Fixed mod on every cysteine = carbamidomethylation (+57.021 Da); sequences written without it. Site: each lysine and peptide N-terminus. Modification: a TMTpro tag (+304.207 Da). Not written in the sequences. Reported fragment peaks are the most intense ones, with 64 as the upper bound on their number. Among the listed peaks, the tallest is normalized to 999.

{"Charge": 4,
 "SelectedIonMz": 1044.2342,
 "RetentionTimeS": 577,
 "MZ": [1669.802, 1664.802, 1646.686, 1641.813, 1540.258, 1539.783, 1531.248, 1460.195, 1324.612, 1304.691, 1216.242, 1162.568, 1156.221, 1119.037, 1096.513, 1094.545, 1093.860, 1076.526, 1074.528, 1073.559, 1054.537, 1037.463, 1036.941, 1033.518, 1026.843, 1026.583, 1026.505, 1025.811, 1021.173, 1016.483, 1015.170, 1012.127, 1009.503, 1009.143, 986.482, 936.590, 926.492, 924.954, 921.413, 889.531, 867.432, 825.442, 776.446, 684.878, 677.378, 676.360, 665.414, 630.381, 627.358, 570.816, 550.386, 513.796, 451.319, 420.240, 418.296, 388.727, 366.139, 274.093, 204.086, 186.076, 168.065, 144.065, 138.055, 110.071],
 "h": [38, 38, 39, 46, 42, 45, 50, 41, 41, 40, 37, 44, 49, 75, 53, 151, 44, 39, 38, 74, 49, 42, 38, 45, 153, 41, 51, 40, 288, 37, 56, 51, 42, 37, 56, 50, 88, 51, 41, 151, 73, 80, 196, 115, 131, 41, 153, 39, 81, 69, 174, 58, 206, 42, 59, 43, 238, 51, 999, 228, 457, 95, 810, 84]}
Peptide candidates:
* DGSIVIHNLDYSDNGTFTCDVK with an N-glycan of about 1095 Da, composition not settled - highly likely
Observed mass: 4172.908 Da
Explained peaks: Imm-H 110.07 | oxonium HexNAc fragment 138.06 | oxonium HexNAc fragment 144.07 | oxonium HexNAc-2H2O 168.07 | oxonium HexNAc-H2O 186.08 | oxonium HexNAc 204.09 | oxonium HexHexNAc 366.14 | b1 420.24 | y1 451.32 | b7^2+ 513.80 | y2 550.39 | b8^2+ 570.82 | b9^2+ 627.36 | y3 665.41 | b10-17^2+ 676.36 | b4 677.38 | b10^2+ 684.88 | b5 776.45 | y4 825.44 | b13^2+ 867.43 | b6 889.53 | y5 926.49 | b7 1026.58 | Y0^3+ 1026.84 | y6 1073.56 | Y1^3+ 1094.55 | b18-17^2+ 1119.04 | Y3^3+ 1216.24

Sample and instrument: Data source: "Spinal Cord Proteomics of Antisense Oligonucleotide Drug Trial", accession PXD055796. The sample under study is from Homo sapiens. Recorded for this sample: run type: fraction series; material: spinal cord tissue; extract: high-pH reversed-phase peptide fraction; fraction: 60. Peptides were generated by digestion with trypsin. The measurements used Orbitrap Astral as the mass spectrometer and HCD for fragmentation.